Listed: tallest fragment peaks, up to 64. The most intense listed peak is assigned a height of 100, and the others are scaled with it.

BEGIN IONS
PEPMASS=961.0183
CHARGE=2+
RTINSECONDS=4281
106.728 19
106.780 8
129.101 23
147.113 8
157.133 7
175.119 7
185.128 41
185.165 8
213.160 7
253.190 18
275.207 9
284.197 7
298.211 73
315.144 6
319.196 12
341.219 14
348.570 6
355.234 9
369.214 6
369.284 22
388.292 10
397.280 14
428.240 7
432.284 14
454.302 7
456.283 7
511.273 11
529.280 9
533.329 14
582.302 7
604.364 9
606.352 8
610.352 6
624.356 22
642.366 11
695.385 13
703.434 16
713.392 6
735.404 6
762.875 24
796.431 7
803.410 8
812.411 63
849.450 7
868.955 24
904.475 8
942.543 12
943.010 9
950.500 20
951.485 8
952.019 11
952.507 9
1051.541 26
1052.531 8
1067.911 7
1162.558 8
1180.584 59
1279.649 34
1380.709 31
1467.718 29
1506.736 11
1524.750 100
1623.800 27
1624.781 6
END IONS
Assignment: LAIVGSTVETTNMSELKK
Confidence: confident, 99%
Mods: none | Theoretical neutral mass: 1920.0238 Da | Error: -0.9 ppm | Matched intensity: 69% | Taxon: Marchantia polymorpha | Observed mass: 1920.022 Da
Interpreted peaks: 1524.750 -> y14 | 298.211 -> b3 | 812.411 -> y15 2+ | 1180.584 -> y10 | 185.128 -> b2 | 1279.649 -> y11 | 1380.709 -> y12 | 1467.718 -> y13 | 1051.541 -> y9 | 762.875 -> y14 2+ | 868.955 -> y16 2+ | 129.101 -> y1-H2O | 369.284 -> a4 | 950.500 -> y8 | 341.219 -> internal AIVG | 397.280 -> b4 | 1506.736 -> y14-H2O | 952.019 -> p-H2O 2+ | 388.292 -> y3 | 275.207 -> y2 | 604.364 -> y5 | 952.507 -> p-NH3 2+ | 803.410 -> y15-H2O 2+ | 147.113 -> y1 | 904.475 -> y17 2+ | 185.165 -> internal IV-CO | 849.450 -> y7 | 284.197 -> internal AIV | 454.302 -> b5 | 157.133 -> a2 | 213.160 -> internal IV | 735.404 -> y6

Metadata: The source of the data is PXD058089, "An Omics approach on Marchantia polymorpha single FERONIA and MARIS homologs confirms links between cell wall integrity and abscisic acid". Sample: Marchantia polymorpha. Recorded for this sample: run type: fraction series; material: thallus with rhizoids; pooled conditions: Tak-1, Tak-2, Mpfer-1, Mpmri-1; extract: strong cation exchange fractionation; fraction: SCX fraction 8. Digestion protease: trypsin. The measurements used Q Exactive Plus as the mass spectrometer and HCD for fragmentation.